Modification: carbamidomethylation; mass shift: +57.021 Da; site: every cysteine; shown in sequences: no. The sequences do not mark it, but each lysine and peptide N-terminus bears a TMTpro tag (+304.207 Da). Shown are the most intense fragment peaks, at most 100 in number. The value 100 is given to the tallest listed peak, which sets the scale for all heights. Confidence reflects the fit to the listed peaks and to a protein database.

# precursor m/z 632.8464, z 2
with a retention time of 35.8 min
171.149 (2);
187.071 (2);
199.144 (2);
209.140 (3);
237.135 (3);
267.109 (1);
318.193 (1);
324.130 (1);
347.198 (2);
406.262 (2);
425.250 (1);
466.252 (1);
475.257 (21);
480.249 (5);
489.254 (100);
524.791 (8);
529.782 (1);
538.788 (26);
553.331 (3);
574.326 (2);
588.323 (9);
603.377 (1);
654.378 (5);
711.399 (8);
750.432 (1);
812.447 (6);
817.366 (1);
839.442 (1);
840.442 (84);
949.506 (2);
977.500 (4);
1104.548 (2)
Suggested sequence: TFTGEHVVA
Probability: 0.99
Alternatives: nothing close
Chemical formula: C51[13C]7H90N12[15N]2O17
Explained intensity: 87%
Bond coverage: 8 of 8
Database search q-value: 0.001
Protein match: Ganglioside-induced differentiation-associated protein 1-like 1 (Gdap1l1, Q8VE33)
Protein positions: 124-132
Precursor neutral mass: 1263.678 Da
Peaks accounted for: internal-VV-CO = 171.149; internal-GE = 187.071; internal-VV = 199.144; internal-HV-CO = 209.140; internal-HV = 237.135; internal-EH = 267.109; internal-GEH = 324.130; b_1 = 406.262; y_4 = 425.250; b_6-H2O^2 = 480.249; b_6^2 = 489.254; b_7-H2O^2 = 529.782; b_7^2 = 538.788; b_2 = 553.331; b_8^2 = 588.323; b_3 = 654.378; b_4 = 711.399; a_5 = 812.447; b_5 = 840.442; a_6 = 949.506; b_6 = 977.500

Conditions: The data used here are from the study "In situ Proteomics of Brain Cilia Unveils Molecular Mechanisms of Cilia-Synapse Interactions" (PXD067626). Derived from Mus musculus. Proteins were cut into peptides with trypsin. Ions fragmented via HCD.